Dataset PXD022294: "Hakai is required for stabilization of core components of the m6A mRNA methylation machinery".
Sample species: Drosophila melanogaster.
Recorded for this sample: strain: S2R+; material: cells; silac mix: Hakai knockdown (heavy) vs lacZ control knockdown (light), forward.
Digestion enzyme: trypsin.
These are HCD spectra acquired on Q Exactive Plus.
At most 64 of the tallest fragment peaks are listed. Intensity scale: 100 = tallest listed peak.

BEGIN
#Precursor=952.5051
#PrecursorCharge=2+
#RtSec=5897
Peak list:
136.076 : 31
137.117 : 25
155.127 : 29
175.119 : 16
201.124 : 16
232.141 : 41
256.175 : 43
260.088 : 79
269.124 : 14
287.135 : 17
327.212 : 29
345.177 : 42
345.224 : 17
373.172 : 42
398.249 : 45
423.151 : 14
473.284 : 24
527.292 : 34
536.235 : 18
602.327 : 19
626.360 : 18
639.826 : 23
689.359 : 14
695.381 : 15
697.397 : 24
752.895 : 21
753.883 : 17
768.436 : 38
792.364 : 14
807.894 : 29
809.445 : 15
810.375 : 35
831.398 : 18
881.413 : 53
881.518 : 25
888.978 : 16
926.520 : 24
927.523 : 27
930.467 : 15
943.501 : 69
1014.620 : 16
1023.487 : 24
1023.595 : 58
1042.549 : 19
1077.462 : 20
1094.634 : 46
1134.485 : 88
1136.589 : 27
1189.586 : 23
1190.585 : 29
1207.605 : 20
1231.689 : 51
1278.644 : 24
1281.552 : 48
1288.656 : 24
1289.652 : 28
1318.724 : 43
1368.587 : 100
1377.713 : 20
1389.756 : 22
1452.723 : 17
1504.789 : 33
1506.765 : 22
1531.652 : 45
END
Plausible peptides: {"GAGTIDASHAAAIAAVEAATK(+8)": 0.99}
Formula: C74[13C]6H134N22[15N]2O29; Calculated mass: 1902.9891 Da; Mass error: +3.5 ppm; Intensity explained: 52%; Bond coverage: 16 of 20; Order taken from the database: G1-T4
Interpreted peaks:
943.501,precursor-H2O(2+)
1023.595,y11
881.413,b10
1231.689,y13
1094.634,y12
398.249,y4
1318.724,y14
256.175,y2
373.172,internal EAAT
768.436,y8
810.375,b9
527.292,y5
1504.789,y16
327.212,y3
155.127,y1
881.518,y9
137.117,y1-H2O
1278.644,b15
697.397,y7
1023.487,b12
639.826,b15(2+)
1389.756,y15
1506.765,b17
752.895,y16(2+)
1207.605,b14
1377.713,b16
626.360,y6
753.883,b17(2+)
287.135,b4
695.381,y15(2+)
809.445,y17(2+)
792.364,b9-H2O
689.359,b16(2+)
269.124,b4-H2O